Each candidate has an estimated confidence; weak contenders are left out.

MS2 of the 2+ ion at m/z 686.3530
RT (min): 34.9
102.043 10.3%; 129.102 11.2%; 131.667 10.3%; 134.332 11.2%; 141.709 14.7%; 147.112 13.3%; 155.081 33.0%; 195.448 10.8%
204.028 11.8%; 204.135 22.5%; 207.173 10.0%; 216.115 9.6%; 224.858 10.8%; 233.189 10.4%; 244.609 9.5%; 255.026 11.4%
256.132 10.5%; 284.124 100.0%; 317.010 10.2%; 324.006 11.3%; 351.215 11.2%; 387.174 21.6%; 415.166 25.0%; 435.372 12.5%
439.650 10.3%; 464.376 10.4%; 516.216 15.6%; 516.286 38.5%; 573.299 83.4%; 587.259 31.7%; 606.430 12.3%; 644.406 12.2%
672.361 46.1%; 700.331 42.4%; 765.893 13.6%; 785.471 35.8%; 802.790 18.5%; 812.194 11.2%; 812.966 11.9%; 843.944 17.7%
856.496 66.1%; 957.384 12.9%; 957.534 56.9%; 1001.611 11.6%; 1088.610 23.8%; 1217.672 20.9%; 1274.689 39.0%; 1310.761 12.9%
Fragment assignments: y1-18 at 129.102, y1 at 147.112, b2 at 155.081, y2 at 204.135, a3 at 256.132, b3 at 284.124, b4 at 415.166, b5 at 516.216, y6 at 516.286, y7 at 573.299, b6 at 587.259, y8 at 672.361, b7 at 700.331, y10 at 856.496, y11 at 957.534
Best match: PGEMTALVGPSGAGK
Probability correct: 99%
Mods: none
Molecular formula: C58H98N16O20S
Matched intensity: 56%
Bonds covered: 10 of 14
Source protein: Bile salt export pump (ABCB11, O95342)
Residues: 447-461
Organism: Homo sapiens
Order taken from the database: P1-G2, P10-A13

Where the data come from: In terms of species, the sample is from Homo sapiens. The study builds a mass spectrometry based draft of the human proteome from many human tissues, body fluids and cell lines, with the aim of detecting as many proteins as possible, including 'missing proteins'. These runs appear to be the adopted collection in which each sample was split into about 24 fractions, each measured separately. Peptides were generated by digestion with trypsin. Method used for fragmentation: HCD.